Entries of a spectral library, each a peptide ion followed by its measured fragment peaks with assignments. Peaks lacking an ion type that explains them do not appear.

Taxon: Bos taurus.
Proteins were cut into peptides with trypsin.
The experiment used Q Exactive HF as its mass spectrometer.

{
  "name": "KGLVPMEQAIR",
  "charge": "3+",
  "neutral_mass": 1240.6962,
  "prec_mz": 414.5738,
  "peaks": [[86.097,100,"immonium L/I"],[101.071,9,"immonium Q"],[102.055,53,"immonium E"],[104.053,26,"immonium M"],[158.092,6,"y1-NH3"],[169.098,5,"b2-NH3"],[175.119,56,"y1"],[288.202,10,"y2"],[359.239,18,"y3"],[398.277,39,"b4"],[487.300,28,"y4"],[495.329,20,"b5"],[598.333,7,"y5-H2O"],[616.334,26,"y5"],[626.367,7,"b6"],[729.381,6,"y6-H2O"],[747.384,9,"y6"],[755.407,6,"b7"]]
}
ID confidence: near certain, 99%

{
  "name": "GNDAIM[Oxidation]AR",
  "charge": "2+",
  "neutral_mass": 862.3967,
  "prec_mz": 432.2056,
  "peaks": [[86.097,45,"immonium L/I"],[87.056,7,"immonium N"],[88.040,8,"immonium D"],[144.077,8,"a2"],[155.045,44,"b2-NH3"],[172.071,86,"b2"],[175.119,32,"y1"],[230.077,10,"internal ND"],[246.156,30,"y2"],[253.641,11,"y4^2"],[269.087,8,"b3-H2O"],[270.072,43,"b3-NH3"],[287.098,49,"b3"],[301.116,6,"internal NDA"],[329.193,38,"y3-CH4SO"],[341.108,36,"b4-NH3"],[358.136,8,"b4"],[393.191,100,"y3"],[442.277,55,"y4-CH4SO"],[506.275,91,"y4"],[513.313,30,"y5-CH4SO"],[577.312,40,"y5"],[628.338,42,"y6-CH4SO"],[692.338,36,"y6"]]
}
ID confidence: near certain, 99%